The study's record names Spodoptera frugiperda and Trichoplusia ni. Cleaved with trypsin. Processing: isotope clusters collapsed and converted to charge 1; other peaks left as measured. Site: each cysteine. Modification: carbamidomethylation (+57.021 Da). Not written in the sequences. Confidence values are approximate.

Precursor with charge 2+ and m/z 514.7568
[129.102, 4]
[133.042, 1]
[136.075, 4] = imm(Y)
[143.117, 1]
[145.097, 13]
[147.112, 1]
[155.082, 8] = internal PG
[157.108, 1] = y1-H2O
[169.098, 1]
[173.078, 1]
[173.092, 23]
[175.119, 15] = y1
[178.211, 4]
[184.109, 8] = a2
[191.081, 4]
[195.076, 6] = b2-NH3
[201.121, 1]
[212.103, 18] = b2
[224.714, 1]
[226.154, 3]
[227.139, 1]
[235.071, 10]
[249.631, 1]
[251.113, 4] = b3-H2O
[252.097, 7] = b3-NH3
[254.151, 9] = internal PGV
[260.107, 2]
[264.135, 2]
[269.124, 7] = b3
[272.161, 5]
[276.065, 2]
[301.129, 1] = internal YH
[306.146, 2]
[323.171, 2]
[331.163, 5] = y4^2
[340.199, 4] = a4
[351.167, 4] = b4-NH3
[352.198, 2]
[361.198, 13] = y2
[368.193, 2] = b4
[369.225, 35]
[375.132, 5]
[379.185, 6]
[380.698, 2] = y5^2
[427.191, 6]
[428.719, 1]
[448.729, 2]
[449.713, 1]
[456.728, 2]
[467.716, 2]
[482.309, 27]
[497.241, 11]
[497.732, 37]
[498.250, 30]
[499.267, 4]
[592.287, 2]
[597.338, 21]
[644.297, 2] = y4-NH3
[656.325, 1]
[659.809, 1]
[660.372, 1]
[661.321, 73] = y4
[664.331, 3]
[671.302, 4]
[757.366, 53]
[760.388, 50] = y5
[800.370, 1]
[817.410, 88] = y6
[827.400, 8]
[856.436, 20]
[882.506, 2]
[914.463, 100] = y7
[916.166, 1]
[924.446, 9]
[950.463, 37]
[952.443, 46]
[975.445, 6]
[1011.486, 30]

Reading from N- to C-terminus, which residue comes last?
That is arginine (R).

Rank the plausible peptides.
NPGVYHWR
How sure: confident, 99%